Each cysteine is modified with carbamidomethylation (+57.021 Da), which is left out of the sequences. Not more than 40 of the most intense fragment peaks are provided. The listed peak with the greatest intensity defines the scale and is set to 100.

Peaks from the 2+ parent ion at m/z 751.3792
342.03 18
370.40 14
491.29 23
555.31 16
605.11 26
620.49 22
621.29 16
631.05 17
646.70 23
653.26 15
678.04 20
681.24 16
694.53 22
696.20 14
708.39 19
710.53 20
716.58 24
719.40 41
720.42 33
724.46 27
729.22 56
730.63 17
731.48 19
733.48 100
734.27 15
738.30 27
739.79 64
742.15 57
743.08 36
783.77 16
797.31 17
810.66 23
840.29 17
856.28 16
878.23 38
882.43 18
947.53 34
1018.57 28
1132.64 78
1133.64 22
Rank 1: AGAGINADIVETQDK, probability 90%
Modified residues: none; Share of listed intensity explained: 31%; Bonds covered: 6 of 14; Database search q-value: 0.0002; Protein match: G3BP-like protein (KP509_05G103300, A0A8T2UTU8); Organism: Ceratopteris richardii
Annotated peaks: b5 at 370.40, y4 at 491.29, b7 at 555.31, b8-NH3 at 653.26, y6 at 719.40, prec-H2O++ at 742.15, b10 at 882.43, y8 at 947.53, y9 at 1018.57, y10 at 1132.64, y10 M+1 at 1133.64

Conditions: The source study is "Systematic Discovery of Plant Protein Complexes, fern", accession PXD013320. This sample is of Ceratopteris richardii origin. Conditions of this sample: run type: fraction series; material: frond extract; extract: native extract, size exclusion chromatography. Protein digestion was performed with trypsin. The experiment used Orbitrap Fusion as its mass spectrometer. Fragment tolerance: 0.5 m/z.